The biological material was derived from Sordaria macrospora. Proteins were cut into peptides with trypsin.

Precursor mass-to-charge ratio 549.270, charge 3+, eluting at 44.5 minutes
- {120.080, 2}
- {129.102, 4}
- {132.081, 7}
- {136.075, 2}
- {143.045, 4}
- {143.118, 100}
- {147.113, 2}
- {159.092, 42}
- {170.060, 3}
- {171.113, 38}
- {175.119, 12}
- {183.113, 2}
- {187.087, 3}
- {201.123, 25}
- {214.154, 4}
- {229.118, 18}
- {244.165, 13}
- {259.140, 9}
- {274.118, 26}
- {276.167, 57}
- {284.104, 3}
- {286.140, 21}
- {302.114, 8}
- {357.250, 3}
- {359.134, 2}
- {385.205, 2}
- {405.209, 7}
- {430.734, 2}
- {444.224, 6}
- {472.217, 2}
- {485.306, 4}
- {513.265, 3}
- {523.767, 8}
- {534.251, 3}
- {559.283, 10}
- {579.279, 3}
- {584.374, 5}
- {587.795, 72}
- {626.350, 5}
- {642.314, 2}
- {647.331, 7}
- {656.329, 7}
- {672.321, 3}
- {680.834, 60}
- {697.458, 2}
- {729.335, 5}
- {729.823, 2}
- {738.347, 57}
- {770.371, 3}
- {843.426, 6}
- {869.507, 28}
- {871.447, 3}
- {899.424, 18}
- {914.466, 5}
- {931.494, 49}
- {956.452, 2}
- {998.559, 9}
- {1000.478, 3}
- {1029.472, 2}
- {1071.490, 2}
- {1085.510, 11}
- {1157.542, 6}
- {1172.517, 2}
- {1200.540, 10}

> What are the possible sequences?
GLDWGADAGRLEETR [very high]

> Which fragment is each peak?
{"a(2)": 143.12, "immonium W": 159.09, "b(2)": 171.11, "y(1)": 175.12, "internal LD-CO": 201.12, "internal LD": 229.12, "y(2)-NH3": 259.14, "internal DW-CO": 274.12, "y(2)": 276.17, "b(3)": 286.14, "internal DW": 302.11, "internal DWG": 359.13, "y(3)": 405.21, "y(7)^2": 430.73, "a(4)": 444.22, "b(4)": 472.22, "y(9)^2": 523.77, "y(4)": 534.25, "y(10)^2": 559.28, "y(11)-NH3^2": 579.28, "y(11)^2": 587.80, "y(5)": 647.33, "y(12)-NH3^2": 672.32, "y(12)^2": 680.83, "y(13)-H2O^2": 729.34, "y(13)^2": 738.35, "y(7)-NH3": 843.43, "y(8)-NH3": 914.47, "y(8)": 931.49}

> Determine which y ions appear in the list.
y1, y2, y3, y4, y5, y7, y8, y9, y10, y11, y12 and y13.

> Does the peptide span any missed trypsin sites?
1 missed: after R10.

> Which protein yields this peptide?
pH-response regulator protein palC (SMACR_04594, A0A8S8ZZ08), residues 375 to 389.